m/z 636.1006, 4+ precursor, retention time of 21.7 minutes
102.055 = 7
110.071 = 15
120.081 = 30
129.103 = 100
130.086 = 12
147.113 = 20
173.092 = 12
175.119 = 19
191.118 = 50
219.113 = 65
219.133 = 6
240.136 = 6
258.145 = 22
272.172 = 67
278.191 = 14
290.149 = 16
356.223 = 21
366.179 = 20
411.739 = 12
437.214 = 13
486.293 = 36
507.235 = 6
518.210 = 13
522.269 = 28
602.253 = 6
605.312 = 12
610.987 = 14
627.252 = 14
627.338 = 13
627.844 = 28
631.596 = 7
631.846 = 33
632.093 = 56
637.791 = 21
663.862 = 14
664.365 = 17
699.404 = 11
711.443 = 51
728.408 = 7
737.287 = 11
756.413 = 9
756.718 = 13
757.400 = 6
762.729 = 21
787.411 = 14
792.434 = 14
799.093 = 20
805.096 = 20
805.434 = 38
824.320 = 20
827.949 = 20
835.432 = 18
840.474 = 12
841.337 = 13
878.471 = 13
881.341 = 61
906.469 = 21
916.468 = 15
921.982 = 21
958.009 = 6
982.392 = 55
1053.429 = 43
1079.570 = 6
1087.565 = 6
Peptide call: KKEELASTAEKTEQKEPKPLEK
Certainty: 99%
Other candidates: none
Molecular formula: C110H189N29O39
Calculated mass: 2540.3697 Da
Backbone bonds with an ion: 14 of 21
Source protein: DnaJ homolog subfamily C member 12 (DNAJC12, Q9UKB3)
Residues: 136-157
Marked peaks: 102.06 is imm. E, 129.10 is b2++, 130.09 is y1-NH3, 147.11 is y1, 258.15 is b4++, 356.22 is y6++, 411.74 is y7-H2O++, 486.29 is y4, 610.99 is b16+++, 631.60 is precursor-H2O++++, 631.85 is precursor-NH3++++, 632.09 is precursor-NH3++++ iso1, 663.86 is y11++, 664.37 is y11++ iso1, 699.40 is b6, 711.44 is y6, 787.41 is b14++, 792.43 is y13++, 799.09 is b21+++, 805.10 is y21+++, 805.43 is y21+++ iso1, 827.95 is y14++, 840.47 is y7, 878.47 is y15++, 921.98 is y16++, 1087.57 is b10

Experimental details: Sampled organism(s): Homo sapiens. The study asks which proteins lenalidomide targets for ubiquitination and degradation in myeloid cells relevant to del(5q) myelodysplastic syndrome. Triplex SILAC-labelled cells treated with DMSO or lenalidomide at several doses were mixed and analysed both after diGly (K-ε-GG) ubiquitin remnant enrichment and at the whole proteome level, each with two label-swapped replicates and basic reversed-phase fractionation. Sample conditions: extract: whole proteome; method: triplex SILAC (light/medium/heavy), basic reversed-phase fractionation, Q Exactive; silac mix: light DMSO, medium lenalidomide 1 uM, heavy lenalidomide 10 uM; fraction: 09. Cleaved with trypsin. The experiment used HCD for fragmentation.